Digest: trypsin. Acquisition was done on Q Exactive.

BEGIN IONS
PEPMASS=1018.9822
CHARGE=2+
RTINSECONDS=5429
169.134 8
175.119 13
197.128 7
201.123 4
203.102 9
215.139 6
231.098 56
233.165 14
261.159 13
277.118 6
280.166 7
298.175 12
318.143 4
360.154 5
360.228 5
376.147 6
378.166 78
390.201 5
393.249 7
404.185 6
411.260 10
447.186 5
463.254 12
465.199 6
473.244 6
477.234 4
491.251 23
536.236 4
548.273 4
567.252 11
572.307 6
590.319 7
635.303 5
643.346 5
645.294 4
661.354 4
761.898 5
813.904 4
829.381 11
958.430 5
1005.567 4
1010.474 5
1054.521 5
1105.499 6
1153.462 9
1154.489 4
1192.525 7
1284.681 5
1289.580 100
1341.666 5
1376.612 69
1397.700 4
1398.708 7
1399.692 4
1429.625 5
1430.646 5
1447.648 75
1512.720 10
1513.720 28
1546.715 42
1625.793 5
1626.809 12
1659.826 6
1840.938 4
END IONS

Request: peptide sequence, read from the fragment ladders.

A neutral mass of 2035.950 Da follows from the precursor at m/z 1018.9822 with charge 2+.

y series, reading in from the C-terminus, initial value water plus a proton (19.018):
y1 175.119: +156.101 = R
y3 404.185: +229.066 = possibly D + N (order not shown)
y4 567.252: +163.067 = Y
y6 829.381: +262.129 = possibly V + Y (order not shown)
y7 958.430: +129.049 = E
y8 1105.499: +147.069 = F
y9 1192.525: +87.026 = S
y10 1289.580: +97.055 = P
y11 1376.612: +87.032 = S
y12 1447.648: +71.036 = A
y13 1546.715: +99.067 = V
MH+ - last y ion: 490.24 = a gap that this step does not resolve

Series: b; read from: N-terminus; start: a proton (1.007):
b2 231.098: +230.091 = possibly E + T, or M + V (order not shown)
b3 378.166: +147.068 = F
b4 491.251: +113.085 = L/I
b5 590.319: +99.068 = V
b6 661.354: +71.035 = A

These steps get as far as (230.091 Da)FLVASPSFE(262.129 Da)Y(229.066 Da)R, leaving the gaps open. Mass does not tell L from I, so L stands for either.

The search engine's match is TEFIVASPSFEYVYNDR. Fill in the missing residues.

230.091: TE, 230.090 by calculation
262.129: YV, 262.132 by calculation
229.066: ND, 229.070 by calculation
Peptide mass: 2035.953 Da (calculated).

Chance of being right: 99%
Annotated peaks:
- 175.12: y1
- 203.10: a2
- 231.10: b2
- 233.17: int(FI-CO)
- 261.16: int(FI)
- 277.12: int(EF)
- 360.15: b3-H2O
- 360.23: int(FIV)
- 378.17: b3
- 390.20: int(EFI)
- 404.19: y3
- 463.25: a4
- 473.24: b4-H2O
- 491.25: b4
- 567.25: y4
- 572.31: b5-H2O
- 590.32: b5
- 643.35: b6-H2O
- 645.29: y10++
- 661.35: b6
- 829.38: y6
- 958.43: y7
- 1010.47: p-NH3++
- 1105.50: y8
- 1192.53: y9
- 1289.58: y10
- 1376.61: y11
- 1447.65: y12
- 1546.72: y13